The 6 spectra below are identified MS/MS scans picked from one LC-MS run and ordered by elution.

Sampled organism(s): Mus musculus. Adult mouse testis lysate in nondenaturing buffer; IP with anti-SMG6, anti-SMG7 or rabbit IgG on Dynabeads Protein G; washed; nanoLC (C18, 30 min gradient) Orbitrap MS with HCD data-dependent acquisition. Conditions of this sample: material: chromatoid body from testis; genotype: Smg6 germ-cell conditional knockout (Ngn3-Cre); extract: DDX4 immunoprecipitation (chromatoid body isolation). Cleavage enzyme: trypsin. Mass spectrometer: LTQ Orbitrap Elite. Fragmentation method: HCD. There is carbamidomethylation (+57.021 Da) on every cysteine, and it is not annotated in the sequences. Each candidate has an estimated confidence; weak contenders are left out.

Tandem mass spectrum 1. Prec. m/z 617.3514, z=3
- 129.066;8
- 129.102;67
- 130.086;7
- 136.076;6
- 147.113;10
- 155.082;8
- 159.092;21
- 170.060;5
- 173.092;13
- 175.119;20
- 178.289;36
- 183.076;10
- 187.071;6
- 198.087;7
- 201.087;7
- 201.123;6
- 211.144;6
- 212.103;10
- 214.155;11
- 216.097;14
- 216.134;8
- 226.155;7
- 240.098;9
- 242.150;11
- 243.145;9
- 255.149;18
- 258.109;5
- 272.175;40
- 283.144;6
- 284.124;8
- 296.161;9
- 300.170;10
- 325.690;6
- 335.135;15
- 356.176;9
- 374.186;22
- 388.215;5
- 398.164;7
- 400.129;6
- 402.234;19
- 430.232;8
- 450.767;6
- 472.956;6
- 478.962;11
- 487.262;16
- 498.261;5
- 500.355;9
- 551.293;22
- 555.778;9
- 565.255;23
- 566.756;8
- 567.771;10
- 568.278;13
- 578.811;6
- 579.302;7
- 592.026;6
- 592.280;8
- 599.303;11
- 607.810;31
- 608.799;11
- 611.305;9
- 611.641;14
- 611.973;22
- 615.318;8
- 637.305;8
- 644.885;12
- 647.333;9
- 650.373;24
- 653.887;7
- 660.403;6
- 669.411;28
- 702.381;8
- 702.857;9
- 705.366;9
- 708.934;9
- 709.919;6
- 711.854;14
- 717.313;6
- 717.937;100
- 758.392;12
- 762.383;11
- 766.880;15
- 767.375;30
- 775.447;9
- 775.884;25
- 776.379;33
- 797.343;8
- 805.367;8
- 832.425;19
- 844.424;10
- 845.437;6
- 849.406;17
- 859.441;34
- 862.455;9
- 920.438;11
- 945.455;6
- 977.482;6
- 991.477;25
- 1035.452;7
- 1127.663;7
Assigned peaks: [(147.113, "y1"), (500.355, "y4"), (669.411, "y11^2+"), (717.937, "y12^2+"), (201.087, "b2"), (129.102, "y1-H2O"), (130.086, "y1-NH3"), (660.403, "y11-H2O^2+"), (708.934, "y12-H2O^2+"), (183.076, "b2-H2O"), (284.124, "b3-H2O"), (398.164, "b4-H2O"), (173.092, "a2")]
Interpretation: EATNPPIIQEEKPKKK
Estimated confidence: strong, 90%
Elemental formula: C82H140N22O26; Matched intensity: 21%; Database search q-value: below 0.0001

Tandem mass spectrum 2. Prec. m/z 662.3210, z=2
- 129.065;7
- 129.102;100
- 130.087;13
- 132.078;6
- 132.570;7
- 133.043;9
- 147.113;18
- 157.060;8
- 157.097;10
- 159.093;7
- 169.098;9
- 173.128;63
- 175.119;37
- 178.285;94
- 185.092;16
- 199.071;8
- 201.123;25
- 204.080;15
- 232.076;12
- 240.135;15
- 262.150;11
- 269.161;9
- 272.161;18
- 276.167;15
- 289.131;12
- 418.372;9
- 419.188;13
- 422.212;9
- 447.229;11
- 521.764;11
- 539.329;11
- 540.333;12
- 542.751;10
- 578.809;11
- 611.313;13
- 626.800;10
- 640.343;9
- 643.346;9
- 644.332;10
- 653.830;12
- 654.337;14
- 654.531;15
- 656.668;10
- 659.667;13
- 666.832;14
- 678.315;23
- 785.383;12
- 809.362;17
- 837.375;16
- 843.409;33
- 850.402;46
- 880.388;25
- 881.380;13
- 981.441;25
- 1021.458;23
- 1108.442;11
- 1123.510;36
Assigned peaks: [(175.119, "y1"), (262.150, "y2"), (678.315, "y6"), (809.362, "y7"), (880.388, "y8"), (981.441, "y9"), (1123.510, "y11"), (201.123, "b2"), (272.161, "b3"), (173.128, "a2")]
Interpretation: TVAATAMNSQSSR
Estimated confidence: very strong, 99%
Elemental formula: C51H90N18O21S; Matched intensity: 27%; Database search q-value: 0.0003

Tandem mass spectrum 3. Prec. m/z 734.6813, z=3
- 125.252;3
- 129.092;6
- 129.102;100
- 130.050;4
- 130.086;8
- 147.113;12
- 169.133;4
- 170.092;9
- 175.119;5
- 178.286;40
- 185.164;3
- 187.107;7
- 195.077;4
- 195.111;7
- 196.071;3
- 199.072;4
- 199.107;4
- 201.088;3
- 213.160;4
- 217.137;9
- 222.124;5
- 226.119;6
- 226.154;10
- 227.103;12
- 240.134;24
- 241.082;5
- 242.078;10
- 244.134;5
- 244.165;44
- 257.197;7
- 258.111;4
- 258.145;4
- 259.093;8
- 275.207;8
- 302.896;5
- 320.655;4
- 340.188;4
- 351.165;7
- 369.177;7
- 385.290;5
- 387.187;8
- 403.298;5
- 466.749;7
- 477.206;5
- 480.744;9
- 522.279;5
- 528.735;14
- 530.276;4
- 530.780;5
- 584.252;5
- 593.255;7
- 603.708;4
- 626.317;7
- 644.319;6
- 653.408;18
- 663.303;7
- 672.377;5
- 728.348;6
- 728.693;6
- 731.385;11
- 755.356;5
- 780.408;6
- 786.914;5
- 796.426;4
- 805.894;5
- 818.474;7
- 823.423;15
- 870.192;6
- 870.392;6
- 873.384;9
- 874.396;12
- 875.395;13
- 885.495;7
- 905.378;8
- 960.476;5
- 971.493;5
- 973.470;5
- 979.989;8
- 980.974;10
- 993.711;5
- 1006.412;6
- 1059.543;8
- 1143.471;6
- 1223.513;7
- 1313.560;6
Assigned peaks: [(147.113, "y1"), (244.165, "y2"), (905.378, "y7"), (1006.412, "y8"), (1143.471, "y9"), (522.279, "b4"), (823.423, "b7"), (960.476, "b8"), (480.744, "b8^2+"), (1059.543, "b9"), (530.276, "b9^2+"), (129.102, "y1-H2O"), (130.086, "y1-NH3"), (226.154, "y2-H2O"), (530.780, "b9^2+ 13C")]
Interpretation: LRHDVMAHVHTFGHCCPK
Estimated confidence: strong, 90%
Elemental formula: C94H144N32O24S3; Matched intensity: 33%; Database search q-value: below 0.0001

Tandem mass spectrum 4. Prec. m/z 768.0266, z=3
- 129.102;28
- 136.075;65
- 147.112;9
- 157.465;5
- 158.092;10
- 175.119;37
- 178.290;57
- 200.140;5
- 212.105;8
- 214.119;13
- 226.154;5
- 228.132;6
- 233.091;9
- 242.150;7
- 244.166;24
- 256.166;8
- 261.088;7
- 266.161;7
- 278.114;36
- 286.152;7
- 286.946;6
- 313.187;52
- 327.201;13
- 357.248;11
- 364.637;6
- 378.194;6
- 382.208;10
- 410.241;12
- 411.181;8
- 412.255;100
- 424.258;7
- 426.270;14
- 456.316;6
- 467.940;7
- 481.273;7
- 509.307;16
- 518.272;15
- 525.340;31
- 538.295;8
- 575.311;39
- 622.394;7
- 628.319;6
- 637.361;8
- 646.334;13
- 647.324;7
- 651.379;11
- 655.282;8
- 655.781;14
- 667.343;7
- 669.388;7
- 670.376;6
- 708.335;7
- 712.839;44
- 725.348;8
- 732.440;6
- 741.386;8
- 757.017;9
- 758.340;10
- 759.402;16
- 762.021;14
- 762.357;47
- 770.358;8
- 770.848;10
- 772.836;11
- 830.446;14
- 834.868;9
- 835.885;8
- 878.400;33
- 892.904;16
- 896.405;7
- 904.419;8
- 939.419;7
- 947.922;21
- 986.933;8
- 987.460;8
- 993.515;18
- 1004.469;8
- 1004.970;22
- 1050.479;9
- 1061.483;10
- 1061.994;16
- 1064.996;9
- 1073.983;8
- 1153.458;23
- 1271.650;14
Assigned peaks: [(175.119, "y1"), (518.272, "y4"), (646.334, "y5"), (759.402, "y6"), (830.446, "y7"), (993.515, "y8"), (575.311, "y9^2+"), (712.839, "y11^2+"), (770.358, "y12^2+"), (834.868, "y13^2+"), (278.114, "b2"), (878.400, "b7"), (1153.458, "b9"), (655.282, "b10^2+"), (892.904, "b14^2+"), (158.092, "y1-NH3"), (286.152, "y2-NH3"), (628.319, "y5-H2O"), (904.419, "y14-NH3^2+"), (947.922, "y15-NH3^2+"), (1004.469, "y16-NH3^2+"), (1061.483, "y17-NH3^2+"), (261.088, "b2-NH3"), (762.021, "p-H2O^3+"), (762.357, "p-NH3^3+"), (200.140, "int(NI-CO)"), (228.132, "int(NI)"), (242.150, "int(LQ)"), (313.187, "int(ALQ)"), (136.075, "imm Y"), (1061.994, "y17-NH3^2+ 13C")]
Interpretation: YNISREDCDRYALQSQQR
Estimated confidence: very strong, 99%
Elemental formula: C94H148N32O34S; Matched intensity: 48%; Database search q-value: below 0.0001

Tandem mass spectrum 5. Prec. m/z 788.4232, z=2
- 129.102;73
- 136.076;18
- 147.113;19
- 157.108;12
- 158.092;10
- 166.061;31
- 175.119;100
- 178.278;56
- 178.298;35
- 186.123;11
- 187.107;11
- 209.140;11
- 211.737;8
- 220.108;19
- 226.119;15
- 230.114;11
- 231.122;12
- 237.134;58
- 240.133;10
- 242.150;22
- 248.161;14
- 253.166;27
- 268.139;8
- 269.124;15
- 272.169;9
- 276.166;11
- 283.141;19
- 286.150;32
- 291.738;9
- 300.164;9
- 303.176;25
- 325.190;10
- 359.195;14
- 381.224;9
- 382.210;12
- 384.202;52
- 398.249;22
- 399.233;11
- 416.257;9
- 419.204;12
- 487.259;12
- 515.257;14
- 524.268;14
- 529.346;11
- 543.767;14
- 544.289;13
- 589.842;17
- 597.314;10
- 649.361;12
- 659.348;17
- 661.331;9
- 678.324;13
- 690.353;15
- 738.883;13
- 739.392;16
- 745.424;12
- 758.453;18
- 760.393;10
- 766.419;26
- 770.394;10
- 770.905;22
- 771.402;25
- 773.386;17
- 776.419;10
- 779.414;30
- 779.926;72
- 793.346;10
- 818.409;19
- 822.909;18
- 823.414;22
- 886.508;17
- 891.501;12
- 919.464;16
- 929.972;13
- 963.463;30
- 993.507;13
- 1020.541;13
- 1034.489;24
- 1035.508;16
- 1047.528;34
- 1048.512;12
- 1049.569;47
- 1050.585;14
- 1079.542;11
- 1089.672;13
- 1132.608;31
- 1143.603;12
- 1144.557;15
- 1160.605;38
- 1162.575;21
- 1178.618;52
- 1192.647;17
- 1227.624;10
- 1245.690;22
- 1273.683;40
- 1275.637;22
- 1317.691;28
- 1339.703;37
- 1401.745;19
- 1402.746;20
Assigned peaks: [(147.113, "y1"), (248.161, "y2"), (649.361, "y6"), (1079.542, "y10"), (1192.647, "y11"), (1339.703, "y12"), (738.883, "y13^2+"), (237.134, "b2"), (384.202, "b3"), (129.102, "y1-H2O"), (359.195, "y3-H2O"), (209.140, "a2"), (779.414, "p-H2O^2+")]
Interpretation: VHFITDTLSKGETK
Estimated confidence: strong, 90%
Elemental formula: C70H114N18O23; Matched intensity: 18%; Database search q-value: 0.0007
Further peaks fit a co-eluting peptide: GAIREYQTQLIQR/2 at m/z 788.43, with y1 175.119, b3 242.150, y2 303.176, b4 398.249, y4 529.346, b6 690.353, y6 758.453, b7 818.409, y7 886.508, b8 919.464, y8 1049.569, b10 1160.605, y9 1178.618, b11 1273.683, b12 1401.745

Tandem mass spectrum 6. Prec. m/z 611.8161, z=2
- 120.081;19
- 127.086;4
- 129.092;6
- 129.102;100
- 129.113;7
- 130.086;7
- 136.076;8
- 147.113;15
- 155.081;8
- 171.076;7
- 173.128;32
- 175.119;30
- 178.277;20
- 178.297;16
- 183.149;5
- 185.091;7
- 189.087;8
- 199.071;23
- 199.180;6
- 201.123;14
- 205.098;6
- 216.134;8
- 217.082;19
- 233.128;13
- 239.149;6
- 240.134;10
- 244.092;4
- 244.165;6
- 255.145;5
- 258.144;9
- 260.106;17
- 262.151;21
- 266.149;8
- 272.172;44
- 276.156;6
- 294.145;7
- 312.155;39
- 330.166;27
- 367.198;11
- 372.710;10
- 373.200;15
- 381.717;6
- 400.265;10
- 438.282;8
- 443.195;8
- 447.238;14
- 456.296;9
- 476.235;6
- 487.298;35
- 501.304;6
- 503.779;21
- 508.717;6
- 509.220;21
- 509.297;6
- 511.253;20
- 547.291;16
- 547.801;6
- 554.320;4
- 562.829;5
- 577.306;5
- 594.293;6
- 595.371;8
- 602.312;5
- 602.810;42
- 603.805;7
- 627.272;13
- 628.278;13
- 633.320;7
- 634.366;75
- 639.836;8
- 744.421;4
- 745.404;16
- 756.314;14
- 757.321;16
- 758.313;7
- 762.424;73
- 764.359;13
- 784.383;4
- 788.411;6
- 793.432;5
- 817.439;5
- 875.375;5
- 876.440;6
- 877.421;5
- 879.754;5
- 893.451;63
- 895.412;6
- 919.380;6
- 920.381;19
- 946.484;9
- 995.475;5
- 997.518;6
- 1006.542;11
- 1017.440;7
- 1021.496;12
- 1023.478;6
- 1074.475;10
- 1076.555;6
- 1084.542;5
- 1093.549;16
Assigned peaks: [(175.119, "y1"), (272.172, "y2"), (400.265, "y3"), (487.298, "y4"), (634.366, "y5"), (762.424, "y6"), (381.717, "y6^2+"), (447.238, "y7^2+"), (1006.542, "y8"), (503.779, "y8^2+"), (547.291, "y9^2+"), (217.082, "b2"), (330.166, "b3"), (476.235, "b8^2+"), (255.145, "y2-NH3"), (744.421, "y6-H2O"), (745.404, "y6-NH3"), (372.710, "y6-H2O^2+"), (373.200, "y6-NH3^2+"), (876.440, "y7-NH3"), (1076.555, "y9-NH3"), (199.071, "b2-H2O"), (312.155, "b3-H2O"), (443.195, "b4-H2O"), (189.087, "a2"), (602.810, "p-H2O^2+"), (173.128, "int(SL-CO)"), (201.123, "int(SL)"), (216.134, "int(SK)"), (260.106, "int(MQ)"), (120.081, "imm F"), (129.113, "imm R")]
Interpretation: ESLMQFSKPR
Estimated confidence: very strong, 99%
Elemental formula: C53H87N15O16S; Matched intensity: 48%; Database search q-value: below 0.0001